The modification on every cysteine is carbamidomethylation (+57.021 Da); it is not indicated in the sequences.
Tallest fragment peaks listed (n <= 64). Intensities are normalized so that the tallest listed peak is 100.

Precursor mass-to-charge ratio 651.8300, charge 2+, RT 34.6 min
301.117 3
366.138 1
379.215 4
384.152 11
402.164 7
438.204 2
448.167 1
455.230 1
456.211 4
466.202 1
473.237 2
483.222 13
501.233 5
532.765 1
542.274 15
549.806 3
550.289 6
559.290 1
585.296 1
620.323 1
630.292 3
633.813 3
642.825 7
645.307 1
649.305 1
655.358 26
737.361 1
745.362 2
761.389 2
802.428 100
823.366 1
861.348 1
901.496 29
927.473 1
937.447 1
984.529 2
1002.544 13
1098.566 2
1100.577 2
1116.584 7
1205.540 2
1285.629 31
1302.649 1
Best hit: DANTVFLYGFR - 99%
Modified residues: none
Formula: C61H87N15O17
Bond coverage: 6 of 10
Precursor neutral mass: 1301.645 Da
Interpreted peaks:
301.117 3 b3
366.138 1 unassigned
379.215 4 unassigned
384.152 11 b4-H2O
402.164 7 b4
438.204 2 unassigned
448.167 1 unassigned
455.230 1 unassigned
456.211 4 unassigned
466.202 1 unassigned
473.237 2 a5
483.222 13 b5-H2O
501.233 5 b5
532.765 1 unassigned
542.274 15 y4
549.806 3 unassigned
550.289 6 y9-NH3++
559.290 1 unassigned
585.296 1 unassigned
620.323 1 unassigned
630.292 3 b6-H2O
633.813 3 unassigned
642.825 7 prec-H2O++
645.307 1 unassigned
649.305 1 unassigned
655.358 26 y5
737.361 1 unassigned
745.362 2 unassigned
761.389 2 b7
802.428 100 y6
823.366 1 unassigned
861.348 1 unassigned
901.496 29 y7
927.473 1 unassigned
937.447 1 unassigned
984.529 2 y8-H2O
1002.544 13 y8
1098.566 2 unassigned
1100.577 2 unassigned
1116.584 7 y9
1205.540 2 unassigned
1285.629 31 unassigned
1302.649 1 prec

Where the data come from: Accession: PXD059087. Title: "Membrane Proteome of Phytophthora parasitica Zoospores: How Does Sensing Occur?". Taxonomy: Phytophthora nicotianae. Sample conditions: material: zoospore flagella membrane fraction; time: zoospore stage; medium: V8 liquid medium, then 2% water agar for 7 days, zoospores released in water; extract: membrane-enriched (Mem-PER), SDS-PAGE gel band in-gel tryptic digest. The peptides result from digestion with trypsin. Recorded on timsTOF Pro.